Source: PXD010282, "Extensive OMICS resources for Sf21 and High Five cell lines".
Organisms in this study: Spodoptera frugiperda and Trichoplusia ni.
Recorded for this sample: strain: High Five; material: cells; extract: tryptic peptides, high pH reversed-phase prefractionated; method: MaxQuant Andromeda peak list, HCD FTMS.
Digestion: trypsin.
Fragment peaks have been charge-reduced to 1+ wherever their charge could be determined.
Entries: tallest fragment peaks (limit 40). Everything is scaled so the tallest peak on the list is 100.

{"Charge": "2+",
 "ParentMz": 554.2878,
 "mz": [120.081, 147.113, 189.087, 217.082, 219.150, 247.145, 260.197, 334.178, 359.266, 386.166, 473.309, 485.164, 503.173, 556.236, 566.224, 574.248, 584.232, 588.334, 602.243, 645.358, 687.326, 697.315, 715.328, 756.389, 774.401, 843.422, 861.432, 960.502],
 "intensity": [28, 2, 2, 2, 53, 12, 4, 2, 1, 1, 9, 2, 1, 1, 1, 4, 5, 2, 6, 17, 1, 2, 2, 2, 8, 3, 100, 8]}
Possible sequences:
  FVSEGDGGVIK (0.99)
PTMs: none
Chemical formula: C49H78N12O17
Explained intensity: 90%
Precursor neutral mass: 1106.561 Da
Matched peaks:
y1	147.113
y2	260.197
y3	359.266
y5	473.309
y6	588.334
y7	645.358
y8	774.401
y9	861.432
y10	960.502
b2	247.145
b3	334.178
y8-H2O	756.389
y9-H2O	843.422
a2	219.150
internal-SE-CO	189.087
internal-SE	217.082
immonium F	120.081